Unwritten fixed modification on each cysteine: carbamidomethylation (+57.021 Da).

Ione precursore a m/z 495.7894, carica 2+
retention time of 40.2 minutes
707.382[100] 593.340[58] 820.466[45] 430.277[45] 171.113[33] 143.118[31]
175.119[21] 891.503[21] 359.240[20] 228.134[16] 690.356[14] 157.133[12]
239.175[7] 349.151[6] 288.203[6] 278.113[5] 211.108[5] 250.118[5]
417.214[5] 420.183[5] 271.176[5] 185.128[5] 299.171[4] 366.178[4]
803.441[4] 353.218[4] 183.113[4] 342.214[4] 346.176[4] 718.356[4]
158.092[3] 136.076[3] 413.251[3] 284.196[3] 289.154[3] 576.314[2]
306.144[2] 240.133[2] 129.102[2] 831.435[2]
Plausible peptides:
1. VAINYAAIR, near certain, 99%
PTMs: none; Chemical formula: C45H75N13O12; Calculated mass: 989.5658 Da; Bond coverage: 8 of 8; Species: Homo sapiens; Precursor neutral mass: 989.564 Da
Ion assignments: 136.076 [immonium Y], 143.118 [a2], 157.133 [AI-CO internal], 158.092 [y1-NH3], 171.113 [b2], 175.119 [y1], 185.128 [AI internal], 228.134 [IN internal], 250.118 [NY-CO internal], 271.176 [y2-NH3], 278.113 [NY internal], 284.196 [b3], 288.203 [y2], 299.171 [AIN internal], 306.144 [YAA internal], 342.214 [y3-NH3], 349.151 [NYA internal], 359.240 [y3], 413.251 [y4-NH3], 430.277 [y4], 576.314 [y5-NH3], 593.340 [y5], 690.356 [y6-NH3], 707.382 [y6], 803.441 [y7-NH3], 820.466 [y7], 891.503 [y8]

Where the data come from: Organism(s): Homo sapiens. The peptide ions were fragmented by HCD.